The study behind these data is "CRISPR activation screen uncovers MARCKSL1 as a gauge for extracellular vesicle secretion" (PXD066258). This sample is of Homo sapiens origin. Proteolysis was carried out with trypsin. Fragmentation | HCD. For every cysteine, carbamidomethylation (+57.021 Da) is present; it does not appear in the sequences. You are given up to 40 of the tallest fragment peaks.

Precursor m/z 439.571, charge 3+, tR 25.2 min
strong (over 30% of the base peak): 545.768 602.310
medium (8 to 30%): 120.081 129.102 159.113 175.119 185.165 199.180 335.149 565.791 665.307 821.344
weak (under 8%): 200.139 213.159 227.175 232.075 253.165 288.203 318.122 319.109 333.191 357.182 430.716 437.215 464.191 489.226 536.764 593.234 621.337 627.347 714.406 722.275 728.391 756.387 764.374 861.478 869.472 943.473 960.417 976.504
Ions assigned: 175.119 = y1 | 335.149 = y2 | 464.191 = y3 | 593.234 = y4 | 722.275 = y5 | 821.344 = y6 | 489.226 = y7(2+) | 545.768 = y8(2+) | 602.310 = y9(2+) | 227.175 = b2 | 318.122 = y2-17 | 960.417 = y7-17 | 536.764 = y8-18(2+) | 199.180 = a2
Leading candidate: LLLRVEEECR - firm, 99%
Modifications: only the fixed ones
Molecular formula: C55H97N17O18S
Intensity explained: 62%
Bonds covered: 9 of 9
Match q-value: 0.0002
Measured neutral mass: 1315.691 Da
Order not fixed by the main ion series: none